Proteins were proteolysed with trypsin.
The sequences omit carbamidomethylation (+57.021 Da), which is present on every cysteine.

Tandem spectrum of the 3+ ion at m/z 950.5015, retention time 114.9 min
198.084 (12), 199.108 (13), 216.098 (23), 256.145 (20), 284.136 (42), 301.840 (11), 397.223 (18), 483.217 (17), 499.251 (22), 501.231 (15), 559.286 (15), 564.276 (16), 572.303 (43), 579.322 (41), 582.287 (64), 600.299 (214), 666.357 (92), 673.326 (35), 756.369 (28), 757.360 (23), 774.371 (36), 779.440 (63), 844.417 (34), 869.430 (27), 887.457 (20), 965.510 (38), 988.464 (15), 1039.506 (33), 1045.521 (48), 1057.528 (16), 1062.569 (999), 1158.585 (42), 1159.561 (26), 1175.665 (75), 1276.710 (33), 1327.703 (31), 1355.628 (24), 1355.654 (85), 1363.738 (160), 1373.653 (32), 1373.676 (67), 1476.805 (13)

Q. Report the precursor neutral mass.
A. 2848.483 Da = 3 × (m/z − 1.00728).

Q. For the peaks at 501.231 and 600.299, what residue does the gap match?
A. It works out to 99.068, which fits valine (V) (residue mass 99.068).

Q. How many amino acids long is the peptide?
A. 28 residues.

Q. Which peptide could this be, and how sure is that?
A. TPTSGGVPFGSGLNTLSTLPWLSGSFLR
Reliability: confident

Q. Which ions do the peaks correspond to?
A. 579.322 -> y(5); 666.357 -> y(6); 779.440 -> y(7); 965.510 -> y(8); 1062.569 -> y(9); 1175.665 -> y(10); 1276.710 -> y(11); 1363.738 -> y(12); 1476.805 -> y(13); 199.108 -> b(2); 501.231 -> b(6); 600.299 -> b(7); 844.417 -> b(9); 988.464 -> b(11); 1158.585 -> b(13); 1373.676 -> b(15); 483.217 -> b(6)-H2O; 582.287 -> b(7)-H2O; 1355.654 -> b(15)-H2O; 572.303 -> a(7); 216.098 -> internal NT; 397.223 -> internal LPW; 499.251 -> internal PTSGGV; 559.286 -> internal PFGSGL

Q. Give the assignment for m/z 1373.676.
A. Identity of m/z 1373.676: b(15) - the first 15 residues (TPTSGGVPFGSGLNT), charge 1+.